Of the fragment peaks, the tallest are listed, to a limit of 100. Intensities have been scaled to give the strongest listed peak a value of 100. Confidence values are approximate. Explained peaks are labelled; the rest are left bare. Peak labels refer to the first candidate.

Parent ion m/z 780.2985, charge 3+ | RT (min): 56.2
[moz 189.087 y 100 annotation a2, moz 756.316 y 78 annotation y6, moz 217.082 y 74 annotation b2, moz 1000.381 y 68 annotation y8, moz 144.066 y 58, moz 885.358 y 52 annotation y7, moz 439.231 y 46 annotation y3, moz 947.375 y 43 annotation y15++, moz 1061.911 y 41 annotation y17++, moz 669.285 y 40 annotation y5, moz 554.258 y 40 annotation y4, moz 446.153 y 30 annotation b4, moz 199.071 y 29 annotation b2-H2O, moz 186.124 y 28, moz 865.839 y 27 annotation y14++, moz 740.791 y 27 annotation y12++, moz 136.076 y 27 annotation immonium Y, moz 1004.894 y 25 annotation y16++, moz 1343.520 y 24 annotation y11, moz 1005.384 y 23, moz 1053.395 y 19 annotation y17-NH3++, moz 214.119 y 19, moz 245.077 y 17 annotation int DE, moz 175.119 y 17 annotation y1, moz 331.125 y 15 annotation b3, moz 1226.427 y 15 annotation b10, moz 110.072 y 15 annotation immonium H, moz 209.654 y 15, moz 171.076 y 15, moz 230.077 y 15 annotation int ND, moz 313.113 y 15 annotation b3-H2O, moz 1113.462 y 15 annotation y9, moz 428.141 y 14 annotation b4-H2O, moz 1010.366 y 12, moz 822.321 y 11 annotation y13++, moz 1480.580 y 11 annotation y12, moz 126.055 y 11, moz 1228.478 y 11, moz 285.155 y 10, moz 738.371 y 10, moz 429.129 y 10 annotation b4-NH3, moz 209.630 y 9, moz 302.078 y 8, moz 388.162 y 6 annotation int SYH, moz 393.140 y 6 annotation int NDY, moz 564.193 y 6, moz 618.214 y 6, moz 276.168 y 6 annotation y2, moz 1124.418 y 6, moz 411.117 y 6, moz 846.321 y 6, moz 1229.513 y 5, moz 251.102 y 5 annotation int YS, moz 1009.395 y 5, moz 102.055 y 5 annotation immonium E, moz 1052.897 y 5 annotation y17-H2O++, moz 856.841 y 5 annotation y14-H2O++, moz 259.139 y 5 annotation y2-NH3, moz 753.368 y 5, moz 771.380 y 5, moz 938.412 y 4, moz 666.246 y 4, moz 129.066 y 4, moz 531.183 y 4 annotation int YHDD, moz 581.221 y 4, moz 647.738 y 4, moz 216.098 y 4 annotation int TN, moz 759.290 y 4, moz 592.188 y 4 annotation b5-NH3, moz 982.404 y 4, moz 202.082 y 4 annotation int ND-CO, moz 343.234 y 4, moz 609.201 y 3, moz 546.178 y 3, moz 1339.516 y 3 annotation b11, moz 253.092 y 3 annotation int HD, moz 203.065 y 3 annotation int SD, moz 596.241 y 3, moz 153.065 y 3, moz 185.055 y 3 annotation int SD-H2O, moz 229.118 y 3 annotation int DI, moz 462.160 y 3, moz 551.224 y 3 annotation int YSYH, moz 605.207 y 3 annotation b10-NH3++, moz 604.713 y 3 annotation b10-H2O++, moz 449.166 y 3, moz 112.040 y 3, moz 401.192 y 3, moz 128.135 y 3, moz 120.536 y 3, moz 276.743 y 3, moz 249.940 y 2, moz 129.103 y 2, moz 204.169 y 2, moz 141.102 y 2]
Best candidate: DTNDYSYHDDIDESDDYTR
P(correct): 99%
Could also be: none
PTMs: none
Bond coverage: 16 of 18
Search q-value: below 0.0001
From protein: Uncharacterized protein (BSQ49_11520, A0A3Q8CDF8)
Taxon: Liquorilactobacillus hordei
Neutral mass: 2337.874 Da

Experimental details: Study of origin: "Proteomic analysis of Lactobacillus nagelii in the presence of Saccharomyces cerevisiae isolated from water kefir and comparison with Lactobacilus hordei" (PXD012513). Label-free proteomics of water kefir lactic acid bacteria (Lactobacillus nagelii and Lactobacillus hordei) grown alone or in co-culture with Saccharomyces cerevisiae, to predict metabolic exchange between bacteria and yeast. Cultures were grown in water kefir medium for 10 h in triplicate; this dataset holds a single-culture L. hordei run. The sample: organism: Liquorilactobacillus hordei; strain: TMW 1.1822; material: whole culture cells; treatment: none (single culture); time: 10 hour; medium: water kefir medium. Protein digestion was performed with trypsin. For these measurements the instrument was Q Exactive HF and fragmentation was done by HCD.